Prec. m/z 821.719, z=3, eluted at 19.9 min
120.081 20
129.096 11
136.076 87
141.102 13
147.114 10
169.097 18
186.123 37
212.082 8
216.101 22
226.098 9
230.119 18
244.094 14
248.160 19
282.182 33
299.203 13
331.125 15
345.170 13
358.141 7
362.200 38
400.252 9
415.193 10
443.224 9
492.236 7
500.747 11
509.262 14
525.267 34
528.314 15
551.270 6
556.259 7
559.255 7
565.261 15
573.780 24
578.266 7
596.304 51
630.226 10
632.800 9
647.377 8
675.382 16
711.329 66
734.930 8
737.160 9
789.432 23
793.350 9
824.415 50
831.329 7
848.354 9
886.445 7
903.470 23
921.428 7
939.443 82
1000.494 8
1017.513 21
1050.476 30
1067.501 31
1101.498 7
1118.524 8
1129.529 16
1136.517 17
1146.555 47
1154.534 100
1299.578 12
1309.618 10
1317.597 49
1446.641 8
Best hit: LK(cam)TQFNNNEYSQDLDAYNTK 65%; else (cam)-LKTQFNNNEYSQDLDAYNTK 5%
The doubt is over which residue is modified.
Peak annotations (top candidate): imm F 120.081, imm Y 136.076, b2-H2O++ 141.102, y1 147.114, internal NE 244.094, y2 248.160, b2-NH3 282.182, internal SQD 331.125, y3 362.200, b3 400.252, b8-NH3++ 500.747, b8++ 509.262, y4 525.267, b4 528.314, b9++ 573.780, y5 596.304, b5 675.382, y6 711.329, b6 789.432, y7 824.415, b7-NH3 886.445, b7 903.470, y8-H2O 921.428, y8 939.443, b8-NH3 1000.494, b8 1017.513, y9-NH3 1050.476, y9 1067.501, b9-NH3 1129.529, y10-H2O 1136.517, b9 1146.555, y10 1154.534, y11-H2O 1299.578, b10 1309.618, y11 1317.597, y12 1446.641

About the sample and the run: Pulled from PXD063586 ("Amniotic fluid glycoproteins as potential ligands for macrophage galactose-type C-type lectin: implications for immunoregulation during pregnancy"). Sample origin: Homo sapiens. The sample: material: amniotic fluid. The proteins were cleaved with trypsin. Instrument = Orbitrap Exploris 480.